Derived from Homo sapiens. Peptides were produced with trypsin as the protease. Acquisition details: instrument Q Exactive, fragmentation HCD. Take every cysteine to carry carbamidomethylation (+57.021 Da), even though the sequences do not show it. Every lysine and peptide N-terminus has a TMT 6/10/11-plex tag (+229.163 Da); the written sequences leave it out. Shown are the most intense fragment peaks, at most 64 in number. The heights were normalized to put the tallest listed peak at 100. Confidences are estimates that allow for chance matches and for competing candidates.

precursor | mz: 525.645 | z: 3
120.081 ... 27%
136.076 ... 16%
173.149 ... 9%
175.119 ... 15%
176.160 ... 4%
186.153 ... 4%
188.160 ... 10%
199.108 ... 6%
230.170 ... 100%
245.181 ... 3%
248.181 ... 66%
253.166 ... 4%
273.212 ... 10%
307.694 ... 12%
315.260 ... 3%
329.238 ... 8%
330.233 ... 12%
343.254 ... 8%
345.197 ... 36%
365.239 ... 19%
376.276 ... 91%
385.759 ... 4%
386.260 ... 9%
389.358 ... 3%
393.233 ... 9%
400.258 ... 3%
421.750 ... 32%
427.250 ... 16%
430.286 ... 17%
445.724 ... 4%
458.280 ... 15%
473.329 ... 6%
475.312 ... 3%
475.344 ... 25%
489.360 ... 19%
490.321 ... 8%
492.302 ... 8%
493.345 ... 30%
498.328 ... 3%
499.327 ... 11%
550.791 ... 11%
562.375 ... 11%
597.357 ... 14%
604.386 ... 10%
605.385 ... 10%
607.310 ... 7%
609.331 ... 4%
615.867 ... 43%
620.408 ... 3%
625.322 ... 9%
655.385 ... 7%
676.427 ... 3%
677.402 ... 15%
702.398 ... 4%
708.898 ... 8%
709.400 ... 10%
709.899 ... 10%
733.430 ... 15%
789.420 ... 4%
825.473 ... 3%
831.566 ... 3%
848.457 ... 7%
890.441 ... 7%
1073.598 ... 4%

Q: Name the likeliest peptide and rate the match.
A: DIRIDEEVK - 99%

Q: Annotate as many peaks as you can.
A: intact tag (230.17); b3²⁺ (307.69); b1 (345.20); y1 (376.28); b5²⁺ (421.75); a2 (430.29); b2 (458.28); y2 (475.34); b7²⁺ (550.79); b3-NH3 (597.36); y3 (604.39); y8²⁺ (615.87); y4 (733.43); b5-NH3 (825.47); y5 (848.46)